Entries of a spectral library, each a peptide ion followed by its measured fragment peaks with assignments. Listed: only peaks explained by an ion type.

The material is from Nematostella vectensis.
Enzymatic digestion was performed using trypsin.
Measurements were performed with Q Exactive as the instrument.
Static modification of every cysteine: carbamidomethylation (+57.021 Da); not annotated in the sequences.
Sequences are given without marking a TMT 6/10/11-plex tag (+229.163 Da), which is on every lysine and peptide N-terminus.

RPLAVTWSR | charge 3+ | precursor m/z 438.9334
112.087 38 imm R-17
158.092 38 y1-17
159.091 97 imm W
175.118 100 y1
183.148 10 internal-PL-28
211.143 7 internal-PL
230.169 32 cleaved tag
245.123 23 y2-17
260.138 12 internal-TW-28
262.150 20 y2
282.180 6 internal-PLA
288.133 11 internal-TW
386.270 37 b1
431.202 9 y3-17
448.229 41 y3
466.296 26 b2-17
549.276 91 y4
568.411 28 a3
579.380 47 b3-17
596.406 13 b3
639.447 29 a4
648.343 39 y5
650.416 53 b4-17
667.443 27 b4
719.380 37 y6
749.484 6 b5-17
766.510 24 b5
839.563 21 a6
849.545 6 b6-18
867.559 61 b6
929.516 35 y8
1025.642 22 a7
1053.639 20 b7
1140.677 9 b8
How sure: secure